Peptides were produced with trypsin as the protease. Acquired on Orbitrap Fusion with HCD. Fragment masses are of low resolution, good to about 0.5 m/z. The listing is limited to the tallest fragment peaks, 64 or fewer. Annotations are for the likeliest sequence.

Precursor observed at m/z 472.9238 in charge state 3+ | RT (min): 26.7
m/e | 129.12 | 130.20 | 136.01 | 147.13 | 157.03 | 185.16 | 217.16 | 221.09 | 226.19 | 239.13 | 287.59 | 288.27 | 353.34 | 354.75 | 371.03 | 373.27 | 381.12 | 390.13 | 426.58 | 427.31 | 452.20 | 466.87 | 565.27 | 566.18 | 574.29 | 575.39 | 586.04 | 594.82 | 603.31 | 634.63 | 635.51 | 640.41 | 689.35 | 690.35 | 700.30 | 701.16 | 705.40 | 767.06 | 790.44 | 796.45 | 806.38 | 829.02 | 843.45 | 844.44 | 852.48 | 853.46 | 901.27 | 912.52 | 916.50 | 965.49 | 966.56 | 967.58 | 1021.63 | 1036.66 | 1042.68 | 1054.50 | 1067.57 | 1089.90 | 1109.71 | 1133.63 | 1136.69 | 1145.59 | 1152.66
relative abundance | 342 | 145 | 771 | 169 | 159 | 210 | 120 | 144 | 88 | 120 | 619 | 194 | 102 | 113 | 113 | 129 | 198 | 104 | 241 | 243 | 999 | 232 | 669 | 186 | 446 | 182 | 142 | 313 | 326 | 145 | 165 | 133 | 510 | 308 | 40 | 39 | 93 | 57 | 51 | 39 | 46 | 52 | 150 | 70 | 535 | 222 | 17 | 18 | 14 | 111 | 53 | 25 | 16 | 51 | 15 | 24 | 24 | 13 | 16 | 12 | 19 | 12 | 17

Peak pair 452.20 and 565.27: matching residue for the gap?
The residue matching the gap of 113.07 is leucine or isoleucine (L/I), residue mass 113.08.

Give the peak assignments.
129.12 (y1-H2O+); 136.01 (immonium Y); 147.13 (y1+); 287.59 (y5++); 381.12 (b4+); 426.58 (y7++); 452.20 (b5+); 466.87 (parent-H2O+++); 565.27 (b6+); 566.18 (b6+ isotope); 574.29 (y5+); 575.39 (y5+ isotope); 640.41 (y12++); 689.35 (y6+); 843.45 (b8+); 844.44 (b8+ isotope); 852.48 (y7+); 853.46 (y7+ isotope); 965.49 (y8+); 966.56 (y8+ isotope); 1036.66 (y9+)

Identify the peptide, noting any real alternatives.
HGSVALYDIRTGK
Confidence: 99%

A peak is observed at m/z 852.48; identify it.
mz=852.48; ion=y7+; description=the last 7 residues (YDIRTGK), charge 1+

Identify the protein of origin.
WD repeat-containing protein 7 (Wdr7, Q920I9), residues 1373 to 1385.

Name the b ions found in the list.
b4, b5, b6 and b8.